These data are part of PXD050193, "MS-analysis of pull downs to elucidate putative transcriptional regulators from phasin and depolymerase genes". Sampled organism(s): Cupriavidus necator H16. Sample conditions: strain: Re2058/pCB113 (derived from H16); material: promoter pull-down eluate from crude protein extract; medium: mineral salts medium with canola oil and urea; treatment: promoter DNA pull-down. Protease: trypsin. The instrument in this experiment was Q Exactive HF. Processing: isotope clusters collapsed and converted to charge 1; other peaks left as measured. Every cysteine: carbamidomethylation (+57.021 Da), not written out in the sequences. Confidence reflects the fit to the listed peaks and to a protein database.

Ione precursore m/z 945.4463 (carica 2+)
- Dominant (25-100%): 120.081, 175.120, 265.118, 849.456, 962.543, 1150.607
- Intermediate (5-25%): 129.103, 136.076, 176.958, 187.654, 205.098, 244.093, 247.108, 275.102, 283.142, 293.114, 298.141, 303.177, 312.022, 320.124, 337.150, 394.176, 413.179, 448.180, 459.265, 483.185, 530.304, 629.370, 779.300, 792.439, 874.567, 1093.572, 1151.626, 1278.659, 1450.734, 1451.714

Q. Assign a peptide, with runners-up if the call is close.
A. EYFGDQGMLGYVAGVQR
Probability: 0.99

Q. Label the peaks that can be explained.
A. 120.081 -> imm. F, 136.076 -> imm. Y, 175.120 -> y_1, 205.098 -> int(FG), 244.093 -> int(DQ), 265.118 -> a_2, 275.102 -> b_2-H2O, 293.114 -> b_2, 303.177 -> y_2, 320.124 -> int(FGD), 448.180 -> int(FGDQ), 459.265 -> y_4, 483.185 -> int(YFGD), 530.304 -> y_5, 629.370 -> y_6, 779.300 -> b_7-H2O, 792.439 -> y_7, 849.456 -> y_8, 962.543 -> y_9, 1093.572 -> y_10, 1150.607 -> y_11, 1278.659 -> y_12, 1450.734 -> y_14

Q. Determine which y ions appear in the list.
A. y1, y2, y4, y5, y6, y7, y8, y9, y10, y11, y12 and y14.